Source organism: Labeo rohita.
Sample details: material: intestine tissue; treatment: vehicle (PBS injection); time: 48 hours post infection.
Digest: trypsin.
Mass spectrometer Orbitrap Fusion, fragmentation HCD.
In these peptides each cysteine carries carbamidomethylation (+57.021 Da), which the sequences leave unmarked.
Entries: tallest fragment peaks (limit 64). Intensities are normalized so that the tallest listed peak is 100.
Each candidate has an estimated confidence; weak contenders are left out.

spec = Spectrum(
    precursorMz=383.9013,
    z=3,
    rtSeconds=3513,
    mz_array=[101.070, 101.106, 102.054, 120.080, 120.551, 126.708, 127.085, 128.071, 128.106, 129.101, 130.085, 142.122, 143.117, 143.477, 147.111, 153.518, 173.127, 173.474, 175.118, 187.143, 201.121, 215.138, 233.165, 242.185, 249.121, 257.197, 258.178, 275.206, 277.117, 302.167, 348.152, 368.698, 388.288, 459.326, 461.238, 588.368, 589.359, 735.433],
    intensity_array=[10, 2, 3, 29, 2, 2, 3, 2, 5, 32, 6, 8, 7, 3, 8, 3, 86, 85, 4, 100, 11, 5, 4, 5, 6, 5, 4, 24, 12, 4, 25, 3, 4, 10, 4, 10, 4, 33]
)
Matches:
* TISIFEAIKK 99%
Calculated monoisotopic mass: 1148.6805 Da; Precursor mass error: +1.4 ppm; Share of listed intensity explained: 75%; Cleavages seen: 8 of 9; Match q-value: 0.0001; Taxon: Labeo rohita; Measured neutral mass: 1148.682 Da; Residues the ladder does not order: T1-I2
Annotated peaks: 147.111 y1, 275.206 y2, 388.288 y3, 459.326 y4, 588.368 y5, 735.433 y6, 215.138 b2, 302.167 b3, 129.101 y1-18, 130.085 y1-17, 257.197 y2-18, 258.178 y2-17, 187.143 a2, 173.127 internal-IS-28, 201.121 internal-IS, 242.185 internal-IK, 249.121 internal-FE-28, 277.117 internal-FE, 348.152 internal-FEA, 461.238 internal-IFEA, 101.106 Imm-K, 102.054 Imm-E, 120.080 Imm-F